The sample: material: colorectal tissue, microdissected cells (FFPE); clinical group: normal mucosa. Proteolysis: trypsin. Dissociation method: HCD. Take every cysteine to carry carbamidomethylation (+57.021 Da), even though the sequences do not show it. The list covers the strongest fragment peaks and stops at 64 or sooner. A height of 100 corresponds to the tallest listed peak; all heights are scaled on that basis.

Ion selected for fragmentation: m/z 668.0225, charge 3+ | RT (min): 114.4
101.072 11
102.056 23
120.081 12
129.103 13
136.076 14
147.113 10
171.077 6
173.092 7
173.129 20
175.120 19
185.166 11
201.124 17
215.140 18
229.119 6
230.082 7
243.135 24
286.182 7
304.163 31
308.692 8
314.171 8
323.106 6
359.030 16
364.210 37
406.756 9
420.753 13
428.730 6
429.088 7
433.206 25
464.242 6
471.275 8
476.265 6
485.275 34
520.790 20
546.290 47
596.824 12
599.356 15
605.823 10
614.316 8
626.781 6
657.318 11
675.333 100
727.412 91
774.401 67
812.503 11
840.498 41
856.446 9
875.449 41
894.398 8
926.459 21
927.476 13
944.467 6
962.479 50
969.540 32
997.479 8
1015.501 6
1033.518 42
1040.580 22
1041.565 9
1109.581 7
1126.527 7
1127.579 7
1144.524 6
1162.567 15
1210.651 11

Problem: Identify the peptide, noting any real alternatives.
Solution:
1. IERTVQIEASTVEIEER: 99%

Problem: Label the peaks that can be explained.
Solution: 101.072: imm Q; 102.056: imm E; 173.129: internal-TV-CO; 175.120: y1; 201.124: internal-TV; 215.140: a2; 229.119: internal-VE; 243.135: b2; 304.163: y2; 314.171: internal-IEA; 364.210: b6^2; 420.753: b7^2; 433.206: y3; 476.265: b8-H2O^2; 485.275: b8^2; 520.790: b9^2; 546.290: y4; 599.356: b5; 605.823: b11-H2O^2; 657.318: y5-H2O; 675.333: y5; 727.412: b6; 774.401: y6; 812.503: a7; 840.498: b7; 875.449: y7; 944.467: y8-H2O; 962.479: y8; 969.540: b8; 1015.501: y9-H2O; 1033.518: y9; 1040.580: b9; 1162.567: y10; 1210.651: b11-H2O

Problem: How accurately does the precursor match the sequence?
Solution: m/z (calc) = 668.0199; error = +3.9 ppm.

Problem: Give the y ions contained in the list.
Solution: y1, y2, y3, y4, y5, y6, y7, y8, y9 and y10.

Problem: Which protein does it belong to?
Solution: Septin-2 (SEPTIN2, Q15019), residues 75 to 91.

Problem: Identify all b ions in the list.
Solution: b2, b5, b6, b7, b8 and b9.